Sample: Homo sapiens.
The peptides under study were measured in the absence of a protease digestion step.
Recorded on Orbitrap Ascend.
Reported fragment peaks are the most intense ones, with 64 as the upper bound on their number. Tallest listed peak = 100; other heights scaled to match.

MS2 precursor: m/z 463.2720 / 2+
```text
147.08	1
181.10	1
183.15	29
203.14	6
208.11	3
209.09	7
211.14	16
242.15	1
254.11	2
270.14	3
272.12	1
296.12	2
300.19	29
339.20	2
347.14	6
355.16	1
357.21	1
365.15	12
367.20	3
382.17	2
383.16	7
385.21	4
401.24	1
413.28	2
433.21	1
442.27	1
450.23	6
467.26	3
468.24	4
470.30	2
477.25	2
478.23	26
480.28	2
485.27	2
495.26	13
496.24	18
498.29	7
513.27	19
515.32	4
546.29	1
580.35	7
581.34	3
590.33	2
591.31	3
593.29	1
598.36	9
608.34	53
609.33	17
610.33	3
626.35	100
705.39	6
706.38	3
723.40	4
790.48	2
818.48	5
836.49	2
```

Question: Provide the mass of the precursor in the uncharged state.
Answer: That works out to 924.529 Da: (m/z − 1.00728) × 2.

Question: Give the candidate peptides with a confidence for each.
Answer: QPSSLLPLA
How sure: 99%
Other contenders: -

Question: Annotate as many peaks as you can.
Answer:
- 203.14: y2
- 300.19: y3
- 413.28: y4
- 513.27: b5
- 626.35: b6
- 723.40: b7
- 836.49: b8
- 208.11: b2-H2O
- 209.09: b2-NH3
- 296.12: b3-NH3
- 382.17: b4-H2O
- 383.16: b4-NH3
- 495.26: b5-H2O
- 496.24: b5-NH3
- 608.34: b6-H2O
- 705.39: b7-H2O
- 706.38: b7-NH3
- 818.48: b8-H2O
- 485.27: a5
- 598.36: a6
- 183.15: internal LP-CO
- 211.14: internal LP
- 254.11: internal PSS-H2O
- 272.12: internal PSS
- 385.21: internal PSSL
- 401.24: internal SSLL
- 498.29: internal PSSLL

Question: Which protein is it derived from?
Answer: Cathepsin D (CTSD, P07339), residues 2 to 10.